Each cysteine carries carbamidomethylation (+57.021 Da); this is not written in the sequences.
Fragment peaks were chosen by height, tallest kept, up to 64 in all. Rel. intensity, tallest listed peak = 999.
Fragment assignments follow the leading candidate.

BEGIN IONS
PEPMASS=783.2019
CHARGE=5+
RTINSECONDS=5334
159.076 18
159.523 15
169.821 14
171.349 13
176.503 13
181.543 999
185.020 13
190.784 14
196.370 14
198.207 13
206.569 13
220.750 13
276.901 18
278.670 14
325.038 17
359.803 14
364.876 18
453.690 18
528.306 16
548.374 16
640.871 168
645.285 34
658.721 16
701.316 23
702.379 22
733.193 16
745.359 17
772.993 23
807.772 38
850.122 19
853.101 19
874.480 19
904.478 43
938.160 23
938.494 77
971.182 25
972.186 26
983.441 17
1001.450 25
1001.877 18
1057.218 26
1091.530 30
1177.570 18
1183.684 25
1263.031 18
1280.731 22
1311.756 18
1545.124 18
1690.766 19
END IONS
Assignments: [(874.480, "y8+"), (1183.684, "y11+"), (1280.731, "y12+"), (640.871, "y12++"), (850.122, "y23+++"), (904.478, "y24+++"), (938.160, "y25+++"), (971.182, "y26+++"), (159.076, "b2+"), (645.285, "b7+"), (1001.450, "b11+"), (983.441, "b11-H2O+")]
Proposed sequence: SAADTQAVADAVTYQLGFHSIELNEPPLVHTAASLFK
Certainty: 90%
Mods: none; Monoisotopic mass: 3910.9741 Da; Precursor error: -0.3 ppm; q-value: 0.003; Source protein: Proteasome subunit beta type-6 (PSMB6, P28072); Protein positions: 82-118; Species: Homo sapiens; Observed mass: 3910.973 Da; Order not shown by the fragments: S1-A2, A3-A7, V8-A11, Q15-E25, P27-V29, H30-K37

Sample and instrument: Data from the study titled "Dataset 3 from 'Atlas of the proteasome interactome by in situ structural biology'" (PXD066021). The sample comes from Homo sapiens. Sample details: strain: HCT116; material: cells; genotype: RPN11 biotin-TEV tagged knock-in; treatment: in situ SDA UV crosslinking. The sample was digested using trypsin. Instrument used: Orbitrap Eclipse.